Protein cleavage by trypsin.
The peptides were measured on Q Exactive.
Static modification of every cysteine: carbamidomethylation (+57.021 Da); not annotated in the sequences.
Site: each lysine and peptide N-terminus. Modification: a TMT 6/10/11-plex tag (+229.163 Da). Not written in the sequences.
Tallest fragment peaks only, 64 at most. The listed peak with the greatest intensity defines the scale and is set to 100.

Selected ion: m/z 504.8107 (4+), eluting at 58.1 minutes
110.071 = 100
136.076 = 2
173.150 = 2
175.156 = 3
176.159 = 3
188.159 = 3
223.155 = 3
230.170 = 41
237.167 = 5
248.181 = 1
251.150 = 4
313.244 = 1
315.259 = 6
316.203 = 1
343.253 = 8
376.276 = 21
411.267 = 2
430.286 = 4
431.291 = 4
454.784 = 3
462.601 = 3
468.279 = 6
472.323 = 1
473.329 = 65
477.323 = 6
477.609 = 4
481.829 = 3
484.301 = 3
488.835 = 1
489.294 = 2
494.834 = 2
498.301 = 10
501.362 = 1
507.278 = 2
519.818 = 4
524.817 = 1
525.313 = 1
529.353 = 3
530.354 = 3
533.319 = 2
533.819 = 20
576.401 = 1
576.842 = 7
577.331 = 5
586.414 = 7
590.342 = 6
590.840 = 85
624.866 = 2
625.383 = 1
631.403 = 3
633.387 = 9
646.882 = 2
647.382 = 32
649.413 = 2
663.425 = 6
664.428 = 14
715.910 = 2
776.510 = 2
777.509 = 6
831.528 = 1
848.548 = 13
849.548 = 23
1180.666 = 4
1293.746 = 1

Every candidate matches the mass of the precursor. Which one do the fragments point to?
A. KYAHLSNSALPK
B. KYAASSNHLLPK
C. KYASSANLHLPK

C, sequence KYASSANLHLPK.

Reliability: 99%
Identified fragments: 110.07 imm H, 136.08 imm Y, 223.16 int. LH-CO, 230.17 tag ion, 237.17 y2++, 251.15 int. LH, 376.28 y1+, 411.27 b3++, 454.78 b4++, 473.33 y2+, 477.61 b9+++, 489.29 b5-H2O++, 498.30 b5++, 524.82 b6-H2O++, 533.82 b6++, 586.41 y3+, 590.84 b7++, 624.87 y10-H2O++, 647.38 b8++, 715.91 b9++, 1180.67 b7+, 1293.75 b8+